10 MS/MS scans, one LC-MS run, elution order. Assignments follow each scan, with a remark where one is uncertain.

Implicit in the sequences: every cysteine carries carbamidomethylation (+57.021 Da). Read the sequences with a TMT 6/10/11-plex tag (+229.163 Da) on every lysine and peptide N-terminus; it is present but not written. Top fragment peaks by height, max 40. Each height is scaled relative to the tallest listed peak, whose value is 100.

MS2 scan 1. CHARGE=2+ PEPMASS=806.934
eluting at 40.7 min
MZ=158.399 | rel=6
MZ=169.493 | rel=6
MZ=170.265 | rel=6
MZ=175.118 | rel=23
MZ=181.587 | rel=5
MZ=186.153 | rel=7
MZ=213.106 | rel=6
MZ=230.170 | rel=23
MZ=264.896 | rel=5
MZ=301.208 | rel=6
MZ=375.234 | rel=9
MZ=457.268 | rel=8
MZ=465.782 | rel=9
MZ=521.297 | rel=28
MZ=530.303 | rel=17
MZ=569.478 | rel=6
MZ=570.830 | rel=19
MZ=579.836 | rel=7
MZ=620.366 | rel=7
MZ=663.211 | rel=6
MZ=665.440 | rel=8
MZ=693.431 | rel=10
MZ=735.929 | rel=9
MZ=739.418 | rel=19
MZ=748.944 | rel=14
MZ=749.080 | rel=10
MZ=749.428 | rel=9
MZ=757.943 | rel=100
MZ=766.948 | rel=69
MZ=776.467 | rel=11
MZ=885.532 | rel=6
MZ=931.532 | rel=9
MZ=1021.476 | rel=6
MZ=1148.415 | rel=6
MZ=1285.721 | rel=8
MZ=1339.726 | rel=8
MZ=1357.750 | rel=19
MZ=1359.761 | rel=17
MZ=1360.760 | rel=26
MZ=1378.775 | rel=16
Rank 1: no reliable match

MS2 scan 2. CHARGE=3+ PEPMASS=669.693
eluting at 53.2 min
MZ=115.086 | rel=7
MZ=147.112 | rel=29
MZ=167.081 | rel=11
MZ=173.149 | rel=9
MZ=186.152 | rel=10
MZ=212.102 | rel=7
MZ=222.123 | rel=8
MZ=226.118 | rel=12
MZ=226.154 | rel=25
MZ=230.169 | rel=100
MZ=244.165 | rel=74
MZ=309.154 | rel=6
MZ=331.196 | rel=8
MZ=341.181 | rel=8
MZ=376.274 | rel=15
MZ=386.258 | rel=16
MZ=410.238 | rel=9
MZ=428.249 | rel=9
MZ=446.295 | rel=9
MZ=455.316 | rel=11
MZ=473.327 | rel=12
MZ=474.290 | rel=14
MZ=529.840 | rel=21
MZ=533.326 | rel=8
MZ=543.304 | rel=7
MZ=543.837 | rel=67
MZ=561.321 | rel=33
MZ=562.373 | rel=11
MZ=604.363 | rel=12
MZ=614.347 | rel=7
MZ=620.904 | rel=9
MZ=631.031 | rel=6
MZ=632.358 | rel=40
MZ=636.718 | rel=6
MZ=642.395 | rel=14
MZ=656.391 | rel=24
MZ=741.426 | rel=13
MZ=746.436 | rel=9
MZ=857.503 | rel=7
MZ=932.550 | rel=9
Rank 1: no reliable match

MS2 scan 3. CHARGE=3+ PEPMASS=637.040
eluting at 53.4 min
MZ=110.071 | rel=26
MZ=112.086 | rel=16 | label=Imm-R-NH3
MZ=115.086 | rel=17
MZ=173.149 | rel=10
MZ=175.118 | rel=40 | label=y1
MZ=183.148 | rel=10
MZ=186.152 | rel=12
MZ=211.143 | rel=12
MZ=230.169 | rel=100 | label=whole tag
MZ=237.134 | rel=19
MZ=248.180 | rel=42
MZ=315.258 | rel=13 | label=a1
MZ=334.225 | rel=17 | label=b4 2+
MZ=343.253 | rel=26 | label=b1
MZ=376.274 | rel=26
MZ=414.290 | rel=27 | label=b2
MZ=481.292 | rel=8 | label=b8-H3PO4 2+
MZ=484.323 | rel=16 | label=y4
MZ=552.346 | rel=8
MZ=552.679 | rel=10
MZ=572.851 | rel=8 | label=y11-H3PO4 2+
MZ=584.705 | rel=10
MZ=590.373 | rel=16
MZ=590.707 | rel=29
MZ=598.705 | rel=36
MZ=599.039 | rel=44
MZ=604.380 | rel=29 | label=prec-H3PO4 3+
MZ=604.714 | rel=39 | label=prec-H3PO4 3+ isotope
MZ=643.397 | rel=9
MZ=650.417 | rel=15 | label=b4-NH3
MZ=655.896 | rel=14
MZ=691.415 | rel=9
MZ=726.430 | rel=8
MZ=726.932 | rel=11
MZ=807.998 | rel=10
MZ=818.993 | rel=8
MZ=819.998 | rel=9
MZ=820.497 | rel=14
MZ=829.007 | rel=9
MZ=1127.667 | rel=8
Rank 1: IAPRPAS(ph)GPIRPIVR, probability 0.85
Elemental formula: C80[13C]4H147N25[15N]O22P | Intensity explained: 45%

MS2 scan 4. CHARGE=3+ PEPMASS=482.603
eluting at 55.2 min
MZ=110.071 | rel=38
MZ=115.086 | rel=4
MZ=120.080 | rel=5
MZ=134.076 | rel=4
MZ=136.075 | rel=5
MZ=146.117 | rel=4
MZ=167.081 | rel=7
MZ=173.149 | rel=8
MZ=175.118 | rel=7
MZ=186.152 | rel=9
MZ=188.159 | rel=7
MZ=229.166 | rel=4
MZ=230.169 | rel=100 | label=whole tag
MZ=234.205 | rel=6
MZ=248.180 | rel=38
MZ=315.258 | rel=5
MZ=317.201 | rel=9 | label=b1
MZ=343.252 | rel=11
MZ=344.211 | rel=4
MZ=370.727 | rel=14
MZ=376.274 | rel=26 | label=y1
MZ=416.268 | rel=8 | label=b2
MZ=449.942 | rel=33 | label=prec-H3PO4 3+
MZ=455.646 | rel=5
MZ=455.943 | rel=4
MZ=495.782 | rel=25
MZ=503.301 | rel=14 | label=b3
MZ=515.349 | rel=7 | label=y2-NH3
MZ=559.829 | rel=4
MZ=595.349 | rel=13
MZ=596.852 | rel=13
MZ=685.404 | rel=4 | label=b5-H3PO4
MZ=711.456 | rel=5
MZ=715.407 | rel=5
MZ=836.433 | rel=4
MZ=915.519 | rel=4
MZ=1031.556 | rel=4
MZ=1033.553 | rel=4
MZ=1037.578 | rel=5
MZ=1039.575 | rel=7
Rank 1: SVSLS(ph)MRK, probability 0.70

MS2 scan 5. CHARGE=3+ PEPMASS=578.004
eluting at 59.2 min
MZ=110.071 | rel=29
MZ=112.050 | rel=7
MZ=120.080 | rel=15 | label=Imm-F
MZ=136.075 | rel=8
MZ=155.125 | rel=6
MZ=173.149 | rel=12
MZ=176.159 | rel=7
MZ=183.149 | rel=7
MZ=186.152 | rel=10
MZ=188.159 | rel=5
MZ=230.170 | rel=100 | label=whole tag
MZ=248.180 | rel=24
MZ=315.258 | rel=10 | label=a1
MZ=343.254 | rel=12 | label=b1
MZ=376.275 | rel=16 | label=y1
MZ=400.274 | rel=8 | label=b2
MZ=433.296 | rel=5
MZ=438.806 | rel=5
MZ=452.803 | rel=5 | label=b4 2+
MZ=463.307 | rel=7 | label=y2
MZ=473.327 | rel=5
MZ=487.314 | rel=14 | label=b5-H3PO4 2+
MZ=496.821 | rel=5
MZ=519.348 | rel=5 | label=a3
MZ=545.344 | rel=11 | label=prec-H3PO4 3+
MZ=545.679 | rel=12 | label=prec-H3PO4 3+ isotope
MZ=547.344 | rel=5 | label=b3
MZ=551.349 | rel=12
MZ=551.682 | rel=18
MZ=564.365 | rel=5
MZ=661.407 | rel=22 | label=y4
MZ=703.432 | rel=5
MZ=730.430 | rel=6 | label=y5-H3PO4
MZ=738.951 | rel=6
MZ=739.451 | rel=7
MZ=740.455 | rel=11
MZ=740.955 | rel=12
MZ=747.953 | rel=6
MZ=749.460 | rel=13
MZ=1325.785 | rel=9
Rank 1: LGFKS(ph)PTSK, probability 0.99
Elemental formula: C68[13C]12H134N14[15N]3O22P | Intensity explained: 51%

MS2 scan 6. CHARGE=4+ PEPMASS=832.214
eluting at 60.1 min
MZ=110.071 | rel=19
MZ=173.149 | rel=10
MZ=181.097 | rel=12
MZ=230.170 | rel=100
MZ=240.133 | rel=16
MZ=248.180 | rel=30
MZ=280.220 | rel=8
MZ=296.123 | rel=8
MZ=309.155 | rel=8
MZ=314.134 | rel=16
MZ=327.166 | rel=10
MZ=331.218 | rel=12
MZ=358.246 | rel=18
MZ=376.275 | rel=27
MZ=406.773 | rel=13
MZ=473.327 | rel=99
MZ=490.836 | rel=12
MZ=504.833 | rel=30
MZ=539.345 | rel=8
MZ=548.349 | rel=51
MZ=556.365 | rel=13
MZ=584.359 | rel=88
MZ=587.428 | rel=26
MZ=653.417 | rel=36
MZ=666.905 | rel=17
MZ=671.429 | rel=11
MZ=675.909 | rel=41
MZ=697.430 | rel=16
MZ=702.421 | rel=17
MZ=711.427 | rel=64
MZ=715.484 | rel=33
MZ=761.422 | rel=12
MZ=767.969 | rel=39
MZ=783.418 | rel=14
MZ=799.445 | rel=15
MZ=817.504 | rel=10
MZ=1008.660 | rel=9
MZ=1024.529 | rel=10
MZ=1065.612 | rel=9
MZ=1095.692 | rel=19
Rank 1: none found

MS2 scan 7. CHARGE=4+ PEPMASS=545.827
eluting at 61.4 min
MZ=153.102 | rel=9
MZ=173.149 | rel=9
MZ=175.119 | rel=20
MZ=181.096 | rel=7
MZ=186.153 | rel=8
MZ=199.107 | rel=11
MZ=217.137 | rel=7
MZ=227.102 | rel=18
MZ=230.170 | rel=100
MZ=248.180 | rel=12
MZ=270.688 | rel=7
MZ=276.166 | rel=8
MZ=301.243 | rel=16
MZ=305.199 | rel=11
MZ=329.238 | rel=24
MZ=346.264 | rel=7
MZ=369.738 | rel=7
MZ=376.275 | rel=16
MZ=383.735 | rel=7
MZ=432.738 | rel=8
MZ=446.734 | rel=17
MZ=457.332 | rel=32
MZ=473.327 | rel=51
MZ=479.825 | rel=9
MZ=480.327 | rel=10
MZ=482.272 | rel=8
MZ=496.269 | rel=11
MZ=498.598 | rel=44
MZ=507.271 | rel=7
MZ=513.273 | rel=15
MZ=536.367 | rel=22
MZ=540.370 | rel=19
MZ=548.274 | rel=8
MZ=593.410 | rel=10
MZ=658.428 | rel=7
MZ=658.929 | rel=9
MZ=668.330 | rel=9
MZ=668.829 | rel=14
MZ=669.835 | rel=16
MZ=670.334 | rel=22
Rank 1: no reliable match

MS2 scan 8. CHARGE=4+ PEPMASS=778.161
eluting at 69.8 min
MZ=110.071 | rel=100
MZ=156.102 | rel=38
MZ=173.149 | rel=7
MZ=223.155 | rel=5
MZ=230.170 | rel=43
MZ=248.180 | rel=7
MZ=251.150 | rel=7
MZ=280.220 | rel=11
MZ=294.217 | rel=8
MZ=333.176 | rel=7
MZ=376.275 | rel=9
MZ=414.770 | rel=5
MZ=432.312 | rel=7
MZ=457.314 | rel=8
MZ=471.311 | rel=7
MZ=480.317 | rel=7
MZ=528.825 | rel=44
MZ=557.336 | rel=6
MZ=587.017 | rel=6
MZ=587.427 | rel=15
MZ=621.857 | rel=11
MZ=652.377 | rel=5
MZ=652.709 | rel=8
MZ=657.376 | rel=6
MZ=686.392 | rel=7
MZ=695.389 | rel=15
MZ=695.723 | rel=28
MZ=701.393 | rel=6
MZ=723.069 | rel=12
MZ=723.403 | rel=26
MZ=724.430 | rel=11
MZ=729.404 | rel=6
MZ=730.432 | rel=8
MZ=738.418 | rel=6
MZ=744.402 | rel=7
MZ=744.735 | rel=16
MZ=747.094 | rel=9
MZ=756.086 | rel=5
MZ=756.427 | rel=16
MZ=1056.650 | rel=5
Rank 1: no peptide assigned

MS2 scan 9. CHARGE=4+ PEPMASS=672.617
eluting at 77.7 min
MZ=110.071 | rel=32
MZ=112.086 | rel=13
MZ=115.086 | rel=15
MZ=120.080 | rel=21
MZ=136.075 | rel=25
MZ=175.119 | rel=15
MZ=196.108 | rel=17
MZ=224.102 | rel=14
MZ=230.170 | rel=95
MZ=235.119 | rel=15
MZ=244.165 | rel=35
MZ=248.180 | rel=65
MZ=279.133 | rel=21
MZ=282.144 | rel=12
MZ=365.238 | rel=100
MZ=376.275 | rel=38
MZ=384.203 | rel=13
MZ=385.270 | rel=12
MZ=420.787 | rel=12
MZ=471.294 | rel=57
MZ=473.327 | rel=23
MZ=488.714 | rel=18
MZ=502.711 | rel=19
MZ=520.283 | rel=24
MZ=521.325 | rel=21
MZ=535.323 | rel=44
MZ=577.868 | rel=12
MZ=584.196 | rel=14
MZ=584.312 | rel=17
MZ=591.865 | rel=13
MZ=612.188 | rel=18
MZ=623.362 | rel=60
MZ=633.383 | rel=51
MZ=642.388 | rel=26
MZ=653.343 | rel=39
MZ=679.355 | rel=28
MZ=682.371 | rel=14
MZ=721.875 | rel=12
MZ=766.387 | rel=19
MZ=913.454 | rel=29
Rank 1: unassigned

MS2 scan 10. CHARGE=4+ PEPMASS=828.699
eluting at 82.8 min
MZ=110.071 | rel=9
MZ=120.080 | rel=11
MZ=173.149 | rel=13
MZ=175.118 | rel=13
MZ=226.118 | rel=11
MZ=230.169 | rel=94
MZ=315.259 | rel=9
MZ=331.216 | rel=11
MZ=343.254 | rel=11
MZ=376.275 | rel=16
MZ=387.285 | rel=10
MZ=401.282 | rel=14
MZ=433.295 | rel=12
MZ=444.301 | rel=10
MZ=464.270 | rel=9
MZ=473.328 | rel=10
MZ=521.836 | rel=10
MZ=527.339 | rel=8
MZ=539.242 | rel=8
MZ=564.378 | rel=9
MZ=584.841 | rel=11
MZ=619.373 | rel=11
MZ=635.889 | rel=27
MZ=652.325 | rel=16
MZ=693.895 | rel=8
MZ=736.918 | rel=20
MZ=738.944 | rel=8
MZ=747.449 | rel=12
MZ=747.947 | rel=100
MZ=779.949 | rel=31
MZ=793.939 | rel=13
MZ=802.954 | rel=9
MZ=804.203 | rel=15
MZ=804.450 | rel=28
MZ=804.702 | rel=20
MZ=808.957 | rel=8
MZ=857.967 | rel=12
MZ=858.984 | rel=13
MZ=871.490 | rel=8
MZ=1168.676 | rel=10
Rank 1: no reliable match

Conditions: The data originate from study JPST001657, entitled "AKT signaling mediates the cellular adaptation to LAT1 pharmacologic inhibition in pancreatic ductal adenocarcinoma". Sampled organism(s): Homo sapiens. Digestion enzyme: trypsin. The instrument in this experiment was Q Exactive.